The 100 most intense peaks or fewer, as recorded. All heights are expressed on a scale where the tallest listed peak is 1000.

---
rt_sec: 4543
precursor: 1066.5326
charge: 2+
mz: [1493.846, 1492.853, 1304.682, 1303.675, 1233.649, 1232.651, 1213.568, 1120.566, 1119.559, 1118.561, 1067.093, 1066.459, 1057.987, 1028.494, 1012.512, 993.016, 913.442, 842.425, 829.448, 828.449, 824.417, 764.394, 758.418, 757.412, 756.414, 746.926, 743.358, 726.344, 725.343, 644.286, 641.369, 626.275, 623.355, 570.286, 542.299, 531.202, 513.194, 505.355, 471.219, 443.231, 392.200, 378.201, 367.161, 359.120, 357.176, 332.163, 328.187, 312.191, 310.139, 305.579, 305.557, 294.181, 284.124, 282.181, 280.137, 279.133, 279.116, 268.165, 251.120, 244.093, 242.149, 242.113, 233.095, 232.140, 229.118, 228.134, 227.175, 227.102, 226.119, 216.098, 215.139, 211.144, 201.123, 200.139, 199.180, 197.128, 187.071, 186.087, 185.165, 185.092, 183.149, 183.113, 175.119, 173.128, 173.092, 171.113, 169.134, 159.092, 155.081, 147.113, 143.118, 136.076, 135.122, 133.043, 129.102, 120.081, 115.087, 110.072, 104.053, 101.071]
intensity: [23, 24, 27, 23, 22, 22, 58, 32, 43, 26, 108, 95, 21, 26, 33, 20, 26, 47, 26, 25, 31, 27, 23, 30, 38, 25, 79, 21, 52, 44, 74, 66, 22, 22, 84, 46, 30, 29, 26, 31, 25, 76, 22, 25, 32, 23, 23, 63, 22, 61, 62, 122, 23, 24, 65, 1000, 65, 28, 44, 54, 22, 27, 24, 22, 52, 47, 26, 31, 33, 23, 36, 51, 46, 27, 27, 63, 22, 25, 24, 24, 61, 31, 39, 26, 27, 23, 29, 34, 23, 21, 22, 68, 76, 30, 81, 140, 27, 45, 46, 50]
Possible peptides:
1. TADQDLVVDAGQPLTMVVPY, probability 99%
Formula: C94H150N22O32S | Precursor error: -0.0 ppm | Matched intensity: 48% | Bond coverage: 9 of 19 | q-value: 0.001 | Precursor neutral mass: 2131.051 Da | Specificity: one end was not made by the enzyme
Annotation:
- immonium Q, 101.071
- immonium M, 104.053
- immonium Y, 136.076
- b2-H2O, 155.081
- b2, 173.092
- int DAG, 244.093
- y2, 279.133
- y2 isotope, 280.137
- int PLT-H2O, 294.181
- int PLT, 312.191
- int DLV, 328.187
- int TMV, 332.163
- int QDL, 357.176
- int DQD, 359.120
- y3, 378.201
- int PLTM, 443.231
- b5-H2O, 513.194
- b5, 531.202
- int PLTMV, 542.299
- b6-H2O, 626.275
- int PLTMVV, 641.369
- b6, 644.286
- b7-H2O, 725.343
- b7-H2O isotope, 726.344
- b7, 743.358
- b8-H2O, 824.417
- b8, 842.425
- b10, 1028.494
- b12, 1213.568

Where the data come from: The analysed material came from Mus musculus. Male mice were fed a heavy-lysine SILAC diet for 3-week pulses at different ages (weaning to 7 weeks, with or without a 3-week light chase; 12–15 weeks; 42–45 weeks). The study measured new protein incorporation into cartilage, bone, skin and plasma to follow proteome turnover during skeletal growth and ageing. Sample details: treatment: pulsed SILAC heavy lysine diet. Proteolysis was carried out with trypsin. Fragmentation mode: HCD.